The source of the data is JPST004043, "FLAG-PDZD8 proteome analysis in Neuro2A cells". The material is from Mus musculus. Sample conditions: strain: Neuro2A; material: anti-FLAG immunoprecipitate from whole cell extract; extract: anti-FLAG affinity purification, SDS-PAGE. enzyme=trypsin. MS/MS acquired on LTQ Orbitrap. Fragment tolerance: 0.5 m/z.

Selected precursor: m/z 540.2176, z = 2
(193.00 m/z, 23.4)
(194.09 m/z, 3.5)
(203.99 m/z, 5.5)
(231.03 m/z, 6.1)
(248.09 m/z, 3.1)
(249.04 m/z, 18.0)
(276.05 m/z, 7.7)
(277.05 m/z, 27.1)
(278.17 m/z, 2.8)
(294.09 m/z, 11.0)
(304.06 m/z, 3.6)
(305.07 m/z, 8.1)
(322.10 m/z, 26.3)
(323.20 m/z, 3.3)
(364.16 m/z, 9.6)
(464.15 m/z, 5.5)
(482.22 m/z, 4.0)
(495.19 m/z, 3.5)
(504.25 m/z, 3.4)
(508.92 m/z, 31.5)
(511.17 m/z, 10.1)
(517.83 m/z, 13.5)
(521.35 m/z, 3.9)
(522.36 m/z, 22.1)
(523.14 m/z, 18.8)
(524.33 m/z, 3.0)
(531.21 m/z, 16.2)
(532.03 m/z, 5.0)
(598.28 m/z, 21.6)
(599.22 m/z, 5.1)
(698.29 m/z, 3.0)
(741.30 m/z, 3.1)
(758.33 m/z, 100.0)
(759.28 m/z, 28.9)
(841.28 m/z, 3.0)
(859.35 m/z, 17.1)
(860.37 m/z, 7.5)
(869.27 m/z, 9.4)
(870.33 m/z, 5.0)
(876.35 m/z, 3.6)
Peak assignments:
y6 758.33
y6 isotope 759.28
b2 322.10
a1 193.00
y5 598.28
y7 859.35
precursor-18^2 531.21
a2 294.09
y4 511.17
y3 364.16
b2-17 305.07
y7 isotope 860.37
y2 203.99
b3-18 464.15
y5 isotope 599.22
b3 482.22
b2-18 304.06
b6 876.35
y6-17 741.30
y7-18 841.28
b5-18 698.29
What it could be:
#1 (cam)-YTC(cam)SFC(cam)GK - leaning
Neutral mass: 1078.421 Da